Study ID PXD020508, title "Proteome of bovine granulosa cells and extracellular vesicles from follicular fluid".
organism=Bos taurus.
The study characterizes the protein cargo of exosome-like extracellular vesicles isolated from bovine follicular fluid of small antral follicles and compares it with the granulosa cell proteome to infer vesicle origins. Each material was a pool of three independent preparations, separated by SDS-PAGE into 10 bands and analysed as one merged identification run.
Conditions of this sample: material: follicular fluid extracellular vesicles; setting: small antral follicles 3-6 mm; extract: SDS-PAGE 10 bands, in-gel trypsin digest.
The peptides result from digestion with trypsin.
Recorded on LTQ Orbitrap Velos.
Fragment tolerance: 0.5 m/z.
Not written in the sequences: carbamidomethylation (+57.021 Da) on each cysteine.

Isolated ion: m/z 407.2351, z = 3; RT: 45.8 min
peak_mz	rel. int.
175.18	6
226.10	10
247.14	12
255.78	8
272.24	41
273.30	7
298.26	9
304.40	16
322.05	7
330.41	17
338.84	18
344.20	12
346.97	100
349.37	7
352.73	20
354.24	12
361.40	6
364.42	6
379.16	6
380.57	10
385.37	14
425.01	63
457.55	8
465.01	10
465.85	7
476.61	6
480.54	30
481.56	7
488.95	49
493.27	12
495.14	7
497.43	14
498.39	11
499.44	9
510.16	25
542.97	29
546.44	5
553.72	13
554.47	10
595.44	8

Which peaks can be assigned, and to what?
346.97 is y6^2, 425.01 is y7^2, 488.95 is y8^2, 272.24 is y2, 352.73 is b6-H2O^2, 304.40 is b5-H2O^2, 385.37 is y3, 354.24 is b3-H2O, 344.20 is a3, 226.10 is b2-H2O, 298.26 is y5^2, 595.44 is y5, 364.42 is y9^3, 175.18 is y1

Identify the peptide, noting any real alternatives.
ENQRPPLLPR
Chance of being right: 0.99

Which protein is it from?
EMI domain containing 1 (EMID1, A0AAA9SKR0), residues 202 to 211.

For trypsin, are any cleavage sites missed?
Zero missed sites.

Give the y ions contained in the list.
y1, y2, y3, y5, y6, y7, y8 and y9.